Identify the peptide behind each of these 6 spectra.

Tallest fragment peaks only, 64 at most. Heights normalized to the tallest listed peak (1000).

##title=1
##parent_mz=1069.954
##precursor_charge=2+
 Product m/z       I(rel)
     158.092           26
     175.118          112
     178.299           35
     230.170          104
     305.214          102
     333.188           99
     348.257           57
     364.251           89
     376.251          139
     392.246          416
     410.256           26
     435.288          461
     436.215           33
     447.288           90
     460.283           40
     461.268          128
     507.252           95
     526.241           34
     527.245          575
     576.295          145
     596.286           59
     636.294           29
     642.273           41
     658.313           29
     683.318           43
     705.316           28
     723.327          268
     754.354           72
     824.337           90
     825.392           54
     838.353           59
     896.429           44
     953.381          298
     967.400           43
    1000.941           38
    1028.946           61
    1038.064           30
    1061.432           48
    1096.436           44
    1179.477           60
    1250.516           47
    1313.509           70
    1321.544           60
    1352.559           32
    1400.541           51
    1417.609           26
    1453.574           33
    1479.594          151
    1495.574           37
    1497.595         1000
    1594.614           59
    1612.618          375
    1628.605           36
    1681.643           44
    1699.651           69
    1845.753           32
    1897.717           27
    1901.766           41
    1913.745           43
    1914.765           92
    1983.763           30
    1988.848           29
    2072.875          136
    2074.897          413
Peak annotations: 158.092 [y1-NH3], 175.118 [y1], 305.214 [tag ion], 348.257 [a1], 376.251 [b1], 436.215 [y4], 447.288 [b2], 507.252 [y5], 596.286 [b3], 636.294 [y6], 683.318 [b4], 705.316 [y7-H2O], 723.327 [y7], 754.354 [b5], 825.392 [b6], 838.353 [y8], 896.429 [b7], 967.400 [y9], 1061.432 [precursor-NH3++], 1096.436 [y10], 1179.477 [y11-CH4SO], 1250.516 [y12-CH4SO], 1321.544 [y13-CH4SO], 1628.605 [y16-CH4SO], 1699.651 [y17-CH4SO]
Peptide matches:
* [+304.2071]-AAC[+45.9877]SAAAM[+15.9949]EEDSEASSSR	probable

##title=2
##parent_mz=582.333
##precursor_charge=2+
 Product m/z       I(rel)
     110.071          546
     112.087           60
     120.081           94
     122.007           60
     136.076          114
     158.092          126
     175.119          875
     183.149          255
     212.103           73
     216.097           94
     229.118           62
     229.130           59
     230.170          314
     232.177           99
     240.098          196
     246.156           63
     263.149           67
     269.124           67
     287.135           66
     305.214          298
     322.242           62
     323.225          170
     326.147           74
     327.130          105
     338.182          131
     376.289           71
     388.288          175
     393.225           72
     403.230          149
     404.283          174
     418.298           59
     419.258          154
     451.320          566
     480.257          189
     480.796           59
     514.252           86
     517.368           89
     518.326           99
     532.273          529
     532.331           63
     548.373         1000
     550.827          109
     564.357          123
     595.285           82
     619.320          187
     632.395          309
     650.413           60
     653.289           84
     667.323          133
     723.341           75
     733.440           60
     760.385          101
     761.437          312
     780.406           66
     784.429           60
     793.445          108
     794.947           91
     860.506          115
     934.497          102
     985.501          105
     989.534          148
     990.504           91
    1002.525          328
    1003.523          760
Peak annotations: 112.087 [R-NH3 immonium], 158.092 [y1-NH3], 175.119 [y1], 287.135 [y2-NH3], 305.214 [tag ion], 376.289 [a1], 403.230 [y3], 404.283 [b1], 517.368 [b2], 532.273 [y4], 632.395 [b3], 733.440 [a4], 760.385 [y6], 761.437 [b4], 860.506 [b5]
Peptide matches:
* [TMTpro]-VLDEVER	confident
Residues whose order the peaks leave open: none

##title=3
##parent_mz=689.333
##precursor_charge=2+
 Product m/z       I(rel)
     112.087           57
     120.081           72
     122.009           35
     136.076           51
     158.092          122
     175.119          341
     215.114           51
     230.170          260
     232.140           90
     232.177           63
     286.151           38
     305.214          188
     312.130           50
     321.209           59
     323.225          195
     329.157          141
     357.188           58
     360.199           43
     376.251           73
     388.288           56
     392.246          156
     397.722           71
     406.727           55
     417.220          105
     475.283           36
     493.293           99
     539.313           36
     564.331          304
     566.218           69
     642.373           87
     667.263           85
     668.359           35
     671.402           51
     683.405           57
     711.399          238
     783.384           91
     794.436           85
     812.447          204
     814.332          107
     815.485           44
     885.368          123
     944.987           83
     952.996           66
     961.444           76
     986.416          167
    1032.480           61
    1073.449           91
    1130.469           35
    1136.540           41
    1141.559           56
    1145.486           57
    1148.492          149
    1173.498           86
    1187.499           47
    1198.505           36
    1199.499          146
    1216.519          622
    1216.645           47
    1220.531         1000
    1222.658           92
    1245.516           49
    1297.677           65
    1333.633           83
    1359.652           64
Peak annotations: 112.087 [R-NH3 immonium], 120.081 [F immonium], 158.092 [y1-NH3], 175.119 [y1], 215.114 [y2-NH3], 232.140 [y2], 305.214 [tag ion], 329.157 [y3-NH3], 392.246 [b1], 417.220 [y4], 475.283 [b2-H2O], 493.293 [b2], 564.331 [b3], 566.218 [y5], 667.263 [y6], 683.405 [a4], 711.399 [b4], 794.436 [b5-H2O], 812.447 [b5], 814.332 [y7], 885.368 [y8], 961.444 [b6], 986.416 [y9], 1032.480 [b7]
Peptide matches:
* [+304.2071]-STAFTC[+45.9877]ANGR	probable

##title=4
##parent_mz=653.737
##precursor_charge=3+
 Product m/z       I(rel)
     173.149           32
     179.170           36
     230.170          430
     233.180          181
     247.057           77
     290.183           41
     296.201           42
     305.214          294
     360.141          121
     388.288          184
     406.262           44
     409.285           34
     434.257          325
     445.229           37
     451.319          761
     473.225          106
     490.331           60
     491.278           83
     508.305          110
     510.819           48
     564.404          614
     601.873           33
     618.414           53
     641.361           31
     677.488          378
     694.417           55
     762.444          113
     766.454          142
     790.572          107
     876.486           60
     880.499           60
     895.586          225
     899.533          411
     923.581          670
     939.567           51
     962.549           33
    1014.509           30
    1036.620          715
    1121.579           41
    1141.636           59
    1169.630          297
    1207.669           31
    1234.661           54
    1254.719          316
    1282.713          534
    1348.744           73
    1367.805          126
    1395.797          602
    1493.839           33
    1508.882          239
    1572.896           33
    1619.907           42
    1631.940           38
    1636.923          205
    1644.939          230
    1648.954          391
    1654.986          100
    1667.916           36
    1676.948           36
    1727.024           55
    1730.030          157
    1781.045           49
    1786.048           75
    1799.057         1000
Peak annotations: 247.057 [int PC[+45.9877]], 305.214 [tag ion], 360.141 [int PC[+45.9877]I], 406.262 [a1], 434.257 [b1], 451.319 [y1], 473.225 [int PC[+45.9877]II], 490.331 [int GK[+304.2071]], 491.278 [b2], 510.819 [b4++], 564.404 [y2], 677.488 [y3], 790.572 [y4], 895.586 [a3], 923.581 [b3], 939.567 [y5], 1036.620 [y6], 1141.636 [a5], 1169.630 [b5], 1254.719 [a6], 1282.713 [b6], 1367.805 [a7], 1395.797 [b7], 1508.882 [b8]
Peptide matches:
* [+304.2071]-EGK[+304.2071]PC[+45.9877]IIIK[+304.2071]	probable

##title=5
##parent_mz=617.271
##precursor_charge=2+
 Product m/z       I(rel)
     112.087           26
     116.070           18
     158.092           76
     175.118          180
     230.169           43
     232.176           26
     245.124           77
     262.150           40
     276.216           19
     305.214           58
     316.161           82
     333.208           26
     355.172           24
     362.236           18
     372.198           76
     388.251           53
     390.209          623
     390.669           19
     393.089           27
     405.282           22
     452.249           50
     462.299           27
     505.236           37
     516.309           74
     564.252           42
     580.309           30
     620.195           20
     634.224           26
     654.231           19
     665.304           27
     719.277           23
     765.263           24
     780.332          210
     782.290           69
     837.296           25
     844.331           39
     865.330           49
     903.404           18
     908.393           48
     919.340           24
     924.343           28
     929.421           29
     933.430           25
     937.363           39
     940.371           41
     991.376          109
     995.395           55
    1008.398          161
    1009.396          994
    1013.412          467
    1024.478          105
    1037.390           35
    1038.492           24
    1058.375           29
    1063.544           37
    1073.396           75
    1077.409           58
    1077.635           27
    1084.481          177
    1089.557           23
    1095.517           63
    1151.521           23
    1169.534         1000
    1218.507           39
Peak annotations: 112.087 [R-NH3 immonium], 158.092 [y1-NH3], 175.118 [y1], 245.124 [y2-NH3], 262.150 [y2], 305.214 [tag ion], 372.198 [y3-H2O], 390.209 [y3], 393.089 [int QC[+45.9877]D], 452.249 [b1], 505.236 [y4], 516.309 [b2-CH4SO], 580.309 [b2], 654.231 [y5], 665.304 [b3-CH4SO], 765.263 [y6-NH3], 780.332 [b4-CH4SO], 782.290 [y6], 844.331 [b4], 908.393 [b5-CH4SO]
Peptide matches:
* [+304.2071]-M[+15.9949]QC[+45.9877]DQSR	probable

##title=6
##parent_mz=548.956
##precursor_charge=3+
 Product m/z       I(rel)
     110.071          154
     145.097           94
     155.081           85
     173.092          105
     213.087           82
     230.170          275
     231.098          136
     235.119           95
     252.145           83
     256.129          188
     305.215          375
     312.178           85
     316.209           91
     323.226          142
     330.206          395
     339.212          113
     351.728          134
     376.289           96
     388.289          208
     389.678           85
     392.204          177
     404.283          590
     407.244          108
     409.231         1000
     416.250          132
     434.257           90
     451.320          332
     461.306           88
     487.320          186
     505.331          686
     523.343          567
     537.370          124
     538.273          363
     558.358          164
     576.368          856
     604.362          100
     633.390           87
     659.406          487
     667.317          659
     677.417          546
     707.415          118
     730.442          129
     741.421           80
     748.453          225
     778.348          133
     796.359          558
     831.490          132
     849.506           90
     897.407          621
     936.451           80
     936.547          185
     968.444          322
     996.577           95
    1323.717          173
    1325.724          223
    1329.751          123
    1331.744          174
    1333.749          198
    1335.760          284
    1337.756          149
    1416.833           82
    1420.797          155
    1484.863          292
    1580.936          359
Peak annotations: 110.071 [H immonium], 145.097 [int TA-CO], 155.081 [int TA-H2O], 173.092 [int TA], 213.087 [int TE-H2O], 231.098 [int TE], 235.119 [int PH], 305.215 [tag ion], 312.178 [y2], 376.289 [a1], 389.678 [y6-H2O++], 392.204 [y3-NH3], 404.283 [b1], 409.231 [y3], 487.320 [b2-H2O], 505.331 [b2], 538.273 [y4], 558.358 [b3-H2O], 576.368 [b3], 659.406 [b4-H2O], 667.317 [y5], 677.417 [b4], 730.442 [b5-H2O], 748.453 [b5], 778.348 [y6-H2O], 796.359 [y6], 831.490 [b6-H2O], 849.506 [b6], 897.407 [y7], 968.444 [y8]
Peptide matches:
* [TMTpro]-VTATATEEEPHR	confident
Residues whose order the peaks leave open: H11-R12

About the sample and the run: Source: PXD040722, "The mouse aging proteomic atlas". The sample originates from Mus musculus. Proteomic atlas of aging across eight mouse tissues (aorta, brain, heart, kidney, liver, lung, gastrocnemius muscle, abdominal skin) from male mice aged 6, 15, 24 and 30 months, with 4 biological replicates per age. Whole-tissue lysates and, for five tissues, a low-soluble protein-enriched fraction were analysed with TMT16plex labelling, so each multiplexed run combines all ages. Proteolysis was carried out with trypsin. For these measurements the instrument was Orbitrap Fusion Lumos.